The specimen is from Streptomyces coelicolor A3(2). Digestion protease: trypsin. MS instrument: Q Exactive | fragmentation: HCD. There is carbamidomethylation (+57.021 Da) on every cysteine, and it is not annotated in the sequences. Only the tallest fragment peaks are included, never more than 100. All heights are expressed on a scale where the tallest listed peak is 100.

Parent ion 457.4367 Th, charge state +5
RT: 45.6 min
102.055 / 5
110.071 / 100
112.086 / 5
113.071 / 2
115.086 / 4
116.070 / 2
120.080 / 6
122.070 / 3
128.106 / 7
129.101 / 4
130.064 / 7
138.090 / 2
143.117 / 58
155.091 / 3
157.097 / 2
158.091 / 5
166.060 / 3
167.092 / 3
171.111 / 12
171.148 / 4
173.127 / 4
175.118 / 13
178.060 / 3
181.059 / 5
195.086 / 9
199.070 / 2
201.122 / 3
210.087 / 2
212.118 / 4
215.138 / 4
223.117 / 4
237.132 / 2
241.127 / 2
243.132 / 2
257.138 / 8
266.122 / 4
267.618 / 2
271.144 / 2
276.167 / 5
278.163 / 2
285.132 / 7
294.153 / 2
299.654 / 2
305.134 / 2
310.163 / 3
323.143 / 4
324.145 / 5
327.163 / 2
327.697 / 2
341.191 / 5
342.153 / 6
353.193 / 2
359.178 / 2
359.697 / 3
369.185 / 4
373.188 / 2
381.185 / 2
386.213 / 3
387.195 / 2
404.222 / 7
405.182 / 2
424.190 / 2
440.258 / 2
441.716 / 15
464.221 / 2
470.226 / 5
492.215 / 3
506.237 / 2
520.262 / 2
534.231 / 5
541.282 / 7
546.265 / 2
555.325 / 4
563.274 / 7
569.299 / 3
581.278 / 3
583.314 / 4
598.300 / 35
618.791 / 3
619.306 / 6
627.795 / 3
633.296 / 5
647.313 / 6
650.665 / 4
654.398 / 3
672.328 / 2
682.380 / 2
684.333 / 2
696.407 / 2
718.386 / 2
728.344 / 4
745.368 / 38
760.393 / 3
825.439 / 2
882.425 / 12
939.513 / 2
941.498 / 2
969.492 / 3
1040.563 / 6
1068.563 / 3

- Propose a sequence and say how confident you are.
  AVVTM[Oxidation]RELLESGVHFGHQTR
Match probability: 0.99

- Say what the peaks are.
  m/z 110.071: imm. H
m/z 143.117: a2
m/z 745.368: y6
m/z 598.300: y5
m/z 441.716: y7 2+
m/z 175.118: y1
m/z 882.425: y7
m/z 171.111: b2
m/z 195.086: int(GH)
m/z 257.138: int(HF-CO)
m/z 404.222: y3
m/z 285.132: int(HF)
m/z 541.282: y4
m/z 563.274: y10 2+
m/z 342.153: int(HFG)
m/z 120.080: imm. F
m/z 102.055: imm. E
m/z 112.086: imm. R-NH3
m/z 158.091: y1-NH3
m/z 534.231: int(TM[Oxidation]RE)
m/z 276.167: y2
m/z 323.143: int(GHQ)
m/z 173.127: int(VT-CO)
m/z 266.122: int(HQ)
m/z 129.101: int(GV-CO)
m/z 215.138: int(EL-CO)
m/z 728.344: y6-NH3
m/z 167.092: int(GH-CO)
m/z 386.213: y3-H2O
m/z 618.791: y11-H2O 2+
m/z 581.278: y5-NH3
m/z 627.795: y11 2+
m/z 201.122: int(VT)
m/z 381.185: int(SGVH)
m/z 373.188: y6 2+
m/z 271.144: y4 2+
m/z 243.132: int(EL)
m/z 546.265: int(M[Oxidation]REL)
m/z 387.195: y3-NH3
m/z 294.153: int(GVH)
m/z 237.132: int(VH)
m/z 424.190: int(GHQT)
m/z 684.333: y12 2+
m/z 157.097: int(GV)
m/z 299.654: y5 2+